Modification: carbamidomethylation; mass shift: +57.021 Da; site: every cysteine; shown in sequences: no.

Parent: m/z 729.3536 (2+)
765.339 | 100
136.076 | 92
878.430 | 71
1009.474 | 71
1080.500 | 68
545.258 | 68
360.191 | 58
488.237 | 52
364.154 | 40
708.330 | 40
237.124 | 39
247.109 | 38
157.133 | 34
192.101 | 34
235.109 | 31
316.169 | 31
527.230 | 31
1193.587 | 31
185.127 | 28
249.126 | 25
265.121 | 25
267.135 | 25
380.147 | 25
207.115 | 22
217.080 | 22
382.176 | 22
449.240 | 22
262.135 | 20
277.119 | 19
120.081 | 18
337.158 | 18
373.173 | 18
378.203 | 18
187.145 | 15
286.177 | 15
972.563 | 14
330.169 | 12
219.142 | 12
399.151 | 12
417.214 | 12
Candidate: YTIAMLGYGPEDK (prob. 0.99)
Monoisotopic mass: 1456.6908 Da
Intensity explained: 72%
Cleavages seen: 9 of 12
Measured neutral mass: 1456.693 Da
Assigned peaks:
* 262.135 = y2
* 488.237 = y4
* 545.258 = y5
* 708.330 = y6
* 765.339 = y7
* 878.430 = y8
* 1009.474 = y9
* 1080.500 = y10
* 1193.587 = y11
* 265.121 = b2
* 378.203 = b3
* 449.240 = b4
* 373.173 = y3-H2O
* 247.109 = b2-H2O
* 360.191 = b3-H2O
* 237.124 = a2
* 157.133 = IA-CO internal
* 185.127 = IA internal
* 286.177 = TIA internal
* 316.169 = IAM internal
* 399.151 = GPED internal
* 417.214 = TIAM internal
* 136.076 = immonium Y

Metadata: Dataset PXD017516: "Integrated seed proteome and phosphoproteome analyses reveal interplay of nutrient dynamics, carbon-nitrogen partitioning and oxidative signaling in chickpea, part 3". This sample is of Cicer arietinum origin. The digesting enzyme was trypsin. The spectra were recorded on TripleTOF 6600.